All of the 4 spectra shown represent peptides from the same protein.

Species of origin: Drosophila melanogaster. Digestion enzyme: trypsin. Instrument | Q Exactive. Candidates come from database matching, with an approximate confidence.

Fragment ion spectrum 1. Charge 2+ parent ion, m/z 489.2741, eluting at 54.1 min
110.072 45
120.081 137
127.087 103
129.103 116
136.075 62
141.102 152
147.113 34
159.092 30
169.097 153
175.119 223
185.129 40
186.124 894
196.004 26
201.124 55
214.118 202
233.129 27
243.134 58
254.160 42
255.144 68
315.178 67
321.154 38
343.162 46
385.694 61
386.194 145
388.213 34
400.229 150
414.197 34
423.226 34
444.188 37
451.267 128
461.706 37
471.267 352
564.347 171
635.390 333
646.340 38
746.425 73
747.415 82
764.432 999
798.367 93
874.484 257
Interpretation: NVEAIIYR
Match confidence: near certain
Annotation:
* 175.119 = y1
* 451.267 = y3
* 564.347 = y4
* 635.390 = y5
* 764.432 = y6
* 214.118 = b2
* 343.162 = b3
* 414.197 = b4
* 321.154 = y2-NH3
* 746.425 = y6-H2O
* 747.415 = y6-NH3
* 186.124 = a2
* 185.129 = AI internal
* 136.075 = imm(Y)

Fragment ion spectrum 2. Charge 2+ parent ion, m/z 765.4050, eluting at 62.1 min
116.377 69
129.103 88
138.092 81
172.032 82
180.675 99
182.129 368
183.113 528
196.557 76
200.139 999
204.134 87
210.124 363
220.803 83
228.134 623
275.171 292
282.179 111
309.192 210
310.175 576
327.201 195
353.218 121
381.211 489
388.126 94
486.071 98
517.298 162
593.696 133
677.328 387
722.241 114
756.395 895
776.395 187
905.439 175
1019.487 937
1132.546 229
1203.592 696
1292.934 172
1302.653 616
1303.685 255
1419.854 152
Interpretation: QVVALNEVC[Carbamidomethyl]LEAGK
Match confidence: near certain
Annotation:
* 204.134 = y2
* 275.171 = y3
* 517.298 = y5
* 677.328 = y6
* 776.395 = y7
* 905.439 = y8
* 1019.487 = y9
* 1132.546 = y10
* 1203.592 = y11
* 1302.653 = y12
* 228.134 = b2
* 327.201 = b3
* 129.103 = y1-H2O
* 210.124 = b2-H2O
* 309.192 = b3-H2O
* 310.175 = b3-NH3
* 381.211 = b4-NH3
* 200.139 = a2
* 756.395 = prec-H2O^2+

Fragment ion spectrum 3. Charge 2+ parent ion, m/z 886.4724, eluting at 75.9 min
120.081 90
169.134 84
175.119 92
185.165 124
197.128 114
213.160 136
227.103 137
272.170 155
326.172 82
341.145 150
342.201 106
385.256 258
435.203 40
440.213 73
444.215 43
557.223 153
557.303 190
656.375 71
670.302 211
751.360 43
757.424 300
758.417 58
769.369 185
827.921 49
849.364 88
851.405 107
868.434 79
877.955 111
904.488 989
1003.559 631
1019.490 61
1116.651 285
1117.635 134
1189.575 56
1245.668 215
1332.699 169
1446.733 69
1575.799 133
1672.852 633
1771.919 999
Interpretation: VPENSELVFTVGDIPR
Match confidence: very likely
Annotation:
* 175.119 = y1
* 272.170 = y2
* 385.256 = y3
* 557.303 = y5
* 656.375 = y6
* 757.424 = y7
* 904.488 = y8
* 1003.559 = y9
* 1116.651 = y10
* 1245.668 = y11
* 1332.699 = y12
* 1446.733 = y13
* 1575.799 = y14
* 1672.852 = y15
* 197.128 = b2
* 326.172 = b3
* 440.213 = b4
* 769.369 = b7
* 868.434 = b8
* 827.921 = y15-H2O^2+
* 751.360 = b7-H2O
* 851.405 = b8-NH3
* 169.134 = a2
* 877.955 = prec-NH3^2+
* 1771.919 = prec
* 185.165 = LV-CO internal
* 213.160 = LV internal
* 227.103 = PE internal
* 341.145 = PEN internal
* 342.201 = ELV internal
* 557.223 = PENSE internal
* 670.302 = PENSEL internal
* 120.081 = imm(F)

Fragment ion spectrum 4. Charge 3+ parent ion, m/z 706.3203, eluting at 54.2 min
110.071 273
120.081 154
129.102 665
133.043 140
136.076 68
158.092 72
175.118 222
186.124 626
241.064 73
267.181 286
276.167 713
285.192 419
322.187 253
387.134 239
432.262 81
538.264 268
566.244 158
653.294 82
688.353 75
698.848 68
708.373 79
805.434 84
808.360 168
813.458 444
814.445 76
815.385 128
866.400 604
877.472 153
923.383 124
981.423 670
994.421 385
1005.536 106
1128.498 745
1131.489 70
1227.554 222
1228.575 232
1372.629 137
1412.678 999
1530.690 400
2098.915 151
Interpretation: C[Carbamidomethyl]PETVASGLAHADGC[Carbamidomethyl]SLDTR
Match confidence: near certain
Annotation:
* 175.118 = y1
* 276.167 = y2
* 808.360 = y7
* 923.383 = y8
* 994.421 = y9
* 1131.489 = y10
* 566.244 = y10^2+
* 1372.629 = y13
* 1530.690 = y15
* 815.385 = y16^2+
* 387.134 = b3
* 158.092 = y1-NH3
* 133.043 = a1
* 322.187 = LAH internal
* 110.071 = imm(H)

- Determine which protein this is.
  Laminin subunit beta-1 (LanB1, P11046).